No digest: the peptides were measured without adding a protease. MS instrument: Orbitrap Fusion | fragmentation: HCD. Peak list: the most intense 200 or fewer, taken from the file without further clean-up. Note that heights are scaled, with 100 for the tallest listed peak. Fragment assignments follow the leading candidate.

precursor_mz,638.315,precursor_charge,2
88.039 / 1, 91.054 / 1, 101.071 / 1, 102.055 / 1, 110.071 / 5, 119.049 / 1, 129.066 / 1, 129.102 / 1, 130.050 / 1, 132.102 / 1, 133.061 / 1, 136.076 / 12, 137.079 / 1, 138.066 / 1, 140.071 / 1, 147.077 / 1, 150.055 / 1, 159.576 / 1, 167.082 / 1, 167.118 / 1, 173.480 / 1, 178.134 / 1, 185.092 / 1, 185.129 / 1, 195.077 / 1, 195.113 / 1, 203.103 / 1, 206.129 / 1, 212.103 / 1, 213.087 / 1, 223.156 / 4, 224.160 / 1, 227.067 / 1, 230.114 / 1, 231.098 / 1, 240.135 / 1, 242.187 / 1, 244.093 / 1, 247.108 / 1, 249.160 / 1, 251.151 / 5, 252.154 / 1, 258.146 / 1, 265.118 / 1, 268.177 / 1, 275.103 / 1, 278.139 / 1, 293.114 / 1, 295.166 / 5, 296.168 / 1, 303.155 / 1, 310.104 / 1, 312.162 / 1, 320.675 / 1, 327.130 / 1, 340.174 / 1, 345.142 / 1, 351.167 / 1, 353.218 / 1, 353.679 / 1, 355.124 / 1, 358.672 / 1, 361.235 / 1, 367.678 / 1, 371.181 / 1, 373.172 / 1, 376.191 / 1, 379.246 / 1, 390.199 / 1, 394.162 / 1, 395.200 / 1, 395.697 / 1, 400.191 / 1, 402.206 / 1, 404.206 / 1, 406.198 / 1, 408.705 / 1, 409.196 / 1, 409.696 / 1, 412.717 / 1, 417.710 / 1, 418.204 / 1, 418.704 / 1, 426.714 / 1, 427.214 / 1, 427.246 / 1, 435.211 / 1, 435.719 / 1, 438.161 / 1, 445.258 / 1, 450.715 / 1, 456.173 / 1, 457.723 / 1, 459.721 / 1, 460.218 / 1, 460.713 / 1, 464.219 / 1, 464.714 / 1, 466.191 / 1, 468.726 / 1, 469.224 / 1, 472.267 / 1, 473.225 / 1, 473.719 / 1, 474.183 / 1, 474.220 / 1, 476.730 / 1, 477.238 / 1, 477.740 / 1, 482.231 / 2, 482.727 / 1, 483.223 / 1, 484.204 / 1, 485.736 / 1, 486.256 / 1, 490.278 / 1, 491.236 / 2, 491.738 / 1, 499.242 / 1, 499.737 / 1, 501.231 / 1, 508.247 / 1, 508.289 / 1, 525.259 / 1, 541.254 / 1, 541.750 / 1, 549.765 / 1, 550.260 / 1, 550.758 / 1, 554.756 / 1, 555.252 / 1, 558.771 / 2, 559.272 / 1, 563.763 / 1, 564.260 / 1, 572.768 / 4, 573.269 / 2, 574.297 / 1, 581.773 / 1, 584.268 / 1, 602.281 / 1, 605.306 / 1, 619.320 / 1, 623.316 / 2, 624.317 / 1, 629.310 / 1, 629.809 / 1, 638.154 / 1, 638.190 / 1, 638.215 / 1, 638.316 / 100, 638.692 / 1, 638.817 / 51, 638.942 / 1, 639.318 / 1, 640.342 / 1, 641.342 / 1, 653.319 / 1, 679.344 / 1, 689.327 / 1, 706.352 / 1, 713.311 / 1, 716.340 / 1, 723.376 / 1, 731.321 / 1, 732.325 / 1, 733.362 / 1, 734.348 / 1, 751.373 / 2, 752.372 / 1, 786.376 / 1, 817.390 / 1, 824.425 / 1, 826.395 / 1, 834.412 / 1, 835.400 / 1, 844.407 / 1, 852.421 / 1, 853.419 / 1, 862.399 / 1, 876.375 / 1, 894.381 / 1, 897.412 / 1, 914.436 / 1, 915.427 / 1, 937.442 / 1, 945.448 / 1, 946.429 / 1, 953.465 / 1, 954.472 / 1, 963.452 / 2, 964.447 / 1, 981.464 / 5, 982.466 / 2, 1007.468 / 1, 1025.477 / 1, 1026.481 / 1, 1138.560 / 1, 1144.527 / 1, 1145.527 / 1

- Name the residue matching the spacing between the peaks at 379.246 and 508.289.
  The match is glutamate (E): gap 129.043, residue mass 129.043.

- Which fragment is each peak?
  132.102 = y1 | 295.166 = y2 | 525.259 = y4 | 653.319 = y5 | 1025.477 = y8 | 1138.560 = y9 | 251.151 = b2 | 379.246 = b3 | 508.289 = b4 | 623.316 = b5 | 312.162 = b5^2+ | 751.373 = b6 | 376.191 = b6^2+ | 852.421 = b7 | 426.714 = b7^2+ | 981.464 = b8 | 491.236 = b8^2+ | 1144.527 = b9 | 572.768 = b9^2+ | 406.198 = y3-H2O | 1007.468 = y8-H2O | 361.235 = b3-H2O | 490.278 = b4-H2O | 605.306 = b5-H2O | 303.155 = b5-H2O^2+ | 733.362 = b6-H2O | 734.348 = b6-NH3 | 367.678 = b6-NH3^2+ | 834.412 = b7-H2O | 835.400 = b7-NH3 | 417.710 = b7-H2O^2+ | 418.204 = b7-NH3^2+ | 963.452 = b8-H2O | 482.231 = b8-H2O^2+ | 563.763 = b9-H2O^2+ | 223.156 = a2 | 723.376 = a6 | 824.425 = a7 | 953.465 = a8 | 629.310 = parent-H2O^2+ | 638.316 = parent^2+ | 203.103 = int TE-CO | 212.103 = int QT-H2O | 213.087 = int TE-H2O | 230.114 = int QT | 231.098 = int TE | 240.135 = int KE-H2O | 242.187 = int LK | 244.093 = int DQ | 258.146 = int KE | 265.118 = int EY-CO | 275.103 = int EY-H2O | 293.114 = int EY | 327.130 = int DQT-H2O | 345.142 = int DQT | 373.172 = int KED | 394.162 = int TEY | 474.183 = int EDQT | 486.256 = int LKED | 501.231 = int KEDQ | 88.039 = imm D | 101.071 = imm Q | 102.055 = imm E | 110.071 = imm H | 136.076 = imm Y | 137.079 = imm Y M+1 | 224.160 = a2 M+1 | 252.154 = b2 M+1 | 296.168 = y2 M+1 | 418.704 = b7-NH3^2+ M+1 | 427.214 = b7^2+ M+1 | 491.738 = b8^2+ M+1 | 564.260 = b9-H2O^2+ M+1 | 573.269 = b9^2+ M+1 | 624.317 = b5 M+1 | 629.809 = parent-H2O^2+ M+1 | 638.817 = parent^2+ M+1 | 639.318 = parent^2+ M+2 | 752.372 = b6 M+1 | 853.419 = b7 M+1 | 954.472 = a8 M+1 | 982.466 = b8 M+1 | 1026.481 = y8 M+1 | 1145.527 = b9 M+1

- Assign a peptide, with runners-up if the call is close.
  HLKEDQTEYL (0.99)